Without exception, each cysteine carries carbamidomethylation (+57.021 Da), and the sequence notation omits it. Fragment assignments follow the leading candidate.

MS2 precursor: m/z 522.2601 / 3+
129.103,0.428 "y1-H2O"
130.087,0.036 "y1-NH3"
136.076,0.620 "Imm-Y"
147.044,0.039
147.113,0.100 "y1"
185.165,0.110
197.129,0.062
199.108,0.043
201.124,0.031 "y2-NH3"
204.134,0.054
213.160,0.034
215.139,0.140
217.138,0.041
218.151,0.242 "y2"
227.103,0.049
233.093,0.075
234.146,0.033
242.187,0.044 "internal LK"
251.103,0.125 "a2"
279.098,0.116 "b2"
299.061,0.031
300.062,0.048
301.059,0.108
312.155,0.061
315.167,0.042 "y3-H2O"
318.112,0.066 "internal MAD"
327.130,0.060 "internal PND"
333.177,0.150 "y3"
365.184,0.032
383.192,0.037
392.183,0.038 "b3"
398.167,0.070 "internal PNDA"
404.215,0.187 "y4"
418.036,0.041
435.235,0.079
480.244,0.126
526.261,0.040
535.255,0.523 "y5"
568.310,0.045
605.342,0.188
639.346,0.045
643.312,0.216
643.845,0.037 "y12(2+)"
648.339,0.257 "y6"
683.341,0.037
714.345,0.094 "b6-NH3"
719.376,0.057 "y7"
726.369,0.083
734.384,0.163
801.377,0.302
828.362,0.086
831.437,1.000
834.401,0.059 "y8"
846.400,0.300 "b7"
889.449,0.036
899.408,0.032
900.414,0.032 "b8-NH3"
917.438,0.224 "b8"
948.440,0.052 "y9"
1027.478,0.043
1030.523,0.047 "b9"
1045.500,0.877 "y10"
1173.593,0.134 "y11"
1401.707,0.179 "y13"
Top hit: YDLKPNDAIMADAK
P(correct): 0.99
Lower-ranked matches: none
Chemical formula: C68H109N17O23S | Precursor error: -1.2 ppm | Explained intensity: 59% | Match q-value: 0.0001 | Neutral mass: 1563.758 Da | Order not fixed by the main ion series: none

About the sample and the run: Species in the dataset: Spodoptera frugiperda and Trichoplusia ni. Protease used: trypsin. Multiply charged fragments may be listed at their singly charged m/z, since the data were charge-deconvoluted.